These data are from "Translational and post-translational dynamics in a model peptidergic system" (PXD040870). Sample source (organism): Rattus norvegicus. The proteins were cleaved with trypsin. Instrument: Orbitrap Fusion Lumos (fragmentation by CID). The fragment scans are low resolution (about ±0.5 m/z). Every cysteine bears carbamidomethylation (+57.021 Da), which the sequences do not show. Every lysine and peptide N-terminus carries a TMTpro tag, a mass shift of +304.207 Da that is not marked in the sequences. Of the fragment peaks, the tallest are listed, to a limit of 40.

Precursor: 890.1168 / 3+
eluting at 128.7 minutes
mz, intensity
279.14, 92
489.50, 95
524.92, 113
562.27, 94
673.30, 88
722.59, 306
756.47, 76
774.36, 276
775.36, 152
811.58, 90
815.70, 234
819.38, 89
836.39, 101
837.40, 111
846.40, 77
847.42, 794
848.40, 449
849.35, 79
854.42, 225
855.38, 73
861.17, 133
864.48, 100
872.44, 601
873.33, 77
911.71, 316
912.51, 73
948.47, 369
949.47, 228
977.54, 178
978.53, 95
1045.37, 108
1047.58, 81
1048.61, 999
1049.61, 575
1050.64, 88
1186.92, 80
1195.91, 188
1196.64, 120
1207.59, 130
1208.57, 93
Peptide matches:
- AYPEVLAPGSTACVTPTSPWPY, very likely
Modified residues: only the fixed ones
Formula: C117[13C]7H183N25[15N]2O36S
Theoretical neutral mass: 2667.3215 Da
Error: +2.6 ppm
Intensity explained: 68%
Bonds covered: 9 of 21
Organism: Rattus norvegicus
Residues the ladder does not order: A1-V5, P8-A12, P16-S18, P19-W20, P21-Y22
Marked peaks:
279.14  y2
489.50  b6^2
524.92  b7^2
562.27  y4
722.59  b12-H2O^2
811.58  b13^2
846.40  b5-H2O
847.42  y7
848.40  y7 isotope
861.17  b14^2
864.48  b5
911.71  b15^2
948.47  y8
949.47  y8 isotope
977.54  b6
978.53  b6 isotope
1047.58  y9
1048.61  b7
1049.61  b7 isotope
1195.91  b20^2
1207.59  y10
1208.57  y10 isotope